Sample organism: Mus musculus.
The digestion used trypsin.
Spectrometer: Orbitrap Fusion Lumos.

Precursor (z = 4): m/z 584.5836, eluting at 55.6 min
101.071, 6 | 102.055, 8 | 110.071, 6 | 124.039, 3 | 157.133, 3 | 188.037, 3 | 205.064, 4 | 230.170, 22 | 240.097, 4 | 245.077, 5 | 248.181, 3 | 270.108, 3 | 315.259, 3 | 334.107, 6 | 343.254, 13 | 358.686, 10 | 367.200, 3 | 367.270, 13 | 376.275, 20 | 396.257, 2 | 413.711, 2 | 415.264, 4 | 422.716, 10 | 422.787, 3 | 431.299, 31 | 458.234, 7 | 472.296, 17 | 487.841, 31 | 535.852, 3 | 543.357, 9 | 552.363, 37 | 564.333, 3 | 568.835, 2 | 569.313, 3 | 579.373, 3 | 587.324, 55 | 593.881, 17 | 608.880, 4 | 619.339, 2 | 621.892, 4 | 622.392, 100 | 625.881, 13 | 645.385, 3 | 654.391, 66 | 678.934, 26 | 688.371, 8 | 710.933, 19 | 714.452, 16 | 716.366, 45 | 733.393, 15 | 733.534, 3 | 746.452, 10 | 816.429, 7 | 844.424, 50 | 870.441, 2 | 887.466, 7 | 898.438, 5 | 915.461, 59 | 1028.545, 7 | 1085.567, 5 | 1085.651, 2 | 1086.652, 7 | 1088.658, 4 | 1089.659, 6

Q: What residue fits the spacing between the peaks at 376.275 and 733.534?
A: The gap comes to 357.259. The residue that fits is lysine (K) with a TMT 6/10/11-plex tag, residue mass 357.258.

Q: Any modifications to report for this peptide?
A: Affirmative: a TMT 6/10/11-plex tag on the N-terminus, oxidation on M9, deamidation on Q10, a TMT 6/10/11-plex tag on K13 and a TMT 6/10/11-plex tag on K14.

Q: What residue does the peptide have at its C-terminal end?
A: K, lysine.

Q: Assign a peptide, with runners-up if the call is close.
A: (tmt)-IEDEQALGM(ox)Q(deam)LQK(tmt)K(tmt)
Confidence: confident, 98%

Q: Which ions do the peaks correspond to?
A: {"Imm-Q": 101.071, "Imm-E": 102.055, "internal GM(ox)": 205.064, "cleaved tag": 230.170, "internal ED": 245.077, "a1+": 315.259, "internal GM(ox)Q(deam)": 334.107, "b1+": 343.254, "y2++": 367.270, "y1+": 376.275, "y3-NH3++": 422.787, "y3++": 431.299, "b2+": 472.296, "y4++": 487.841, "y5++": 552.363, "b3-H2O+": 569.313, "b3+": 587.324, "y6-CH4SO++": 593.881, "y7-CH4SO++": 622.392, "y6++": 625.881, "y7++": 654.391, "y8-CH4SO++": 678.934, "a4+": 688.371, "y8++": 710.933, "y9-CH4SO++": 714.452, "b4+": 716.366, "y2+": 733.534, "y9++": 746.452, "a5+": 816.429, "b5+": 844.424, "a6+": 887.466, "b6-NH3+": 898.438, "b6+": 915.461, "b7+": 1028.545, "b8+": 1085.567}